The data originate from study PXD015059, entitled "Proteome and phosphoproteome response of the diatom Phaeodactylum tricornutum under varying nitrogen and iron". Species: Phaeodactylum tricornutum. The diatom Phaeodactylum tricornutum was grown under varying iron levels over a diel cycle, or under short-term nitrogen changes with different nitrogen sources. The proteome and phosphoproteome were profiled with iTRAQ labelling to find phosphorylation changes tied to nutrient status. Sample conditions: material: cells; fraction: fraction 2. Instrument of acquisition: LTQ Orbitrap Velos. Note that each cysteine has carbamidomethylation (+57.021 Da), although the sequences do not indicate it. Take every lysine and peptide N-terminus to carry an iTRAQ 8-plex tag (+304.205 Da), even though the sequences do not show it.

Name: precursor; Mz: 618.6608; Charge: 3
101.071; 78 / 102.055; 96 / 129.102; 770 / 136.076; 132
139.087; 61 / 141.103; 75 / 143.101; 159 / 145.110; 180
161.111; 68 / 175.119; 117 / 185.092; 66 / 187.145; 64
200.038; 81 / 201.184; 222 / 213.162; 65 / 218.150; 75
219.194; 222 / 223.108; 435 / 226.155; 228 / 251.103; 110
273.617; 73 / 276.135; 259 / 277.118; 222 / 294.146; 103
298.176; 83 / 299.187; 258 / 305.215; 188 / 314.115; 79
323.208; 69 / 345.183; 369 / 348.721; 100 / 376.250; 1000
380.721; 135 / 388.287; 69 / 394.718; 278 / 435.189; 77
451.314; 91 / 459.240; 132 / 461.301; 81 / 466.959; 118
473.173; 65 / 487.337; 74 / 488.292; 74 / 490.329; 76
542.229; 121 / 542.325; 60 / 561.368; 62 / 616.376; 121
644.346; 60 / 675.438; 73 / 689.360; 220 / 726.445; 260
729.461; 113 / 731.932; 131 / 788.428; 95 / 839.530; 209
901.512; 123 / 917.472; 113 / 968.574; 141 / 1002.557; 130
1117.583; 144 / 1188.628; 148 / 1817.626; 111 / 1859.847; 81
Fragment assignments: 376.25 = b1, 726.45 = y3, 276.14 = y2-H2O, 277.12 = y2-NH3, 689.36 = b4-H3PO4, 839.53 = y4, 305.22 = intact tag, 968.57 = y5, 731.93 = b8-H3PO4++, 917.47 = b6-H3PO4, 294.15 = y2, 102.06 = E immonium, 788.43 = b5-H3PO4, 101.07 = Q immonium, 675.44 = int ELK, 542.33 = b3-H3PO4
Match: APS[+79.9663]M[+15.9949]VELKQF
Confidence in the match: 98%
Other contenders: none
Mods: phosphorylation on S3 and oxidation on M4 | Chemical formula: C66[13C]14H133N18[15N]2O25PS | Calculated mass: 1852.9619 Da | Precursor mass error: -0.7 ppm | Measured neutral mass: 1852.961 Da | Residues the ladder does not order: P2-V5, Q9-F10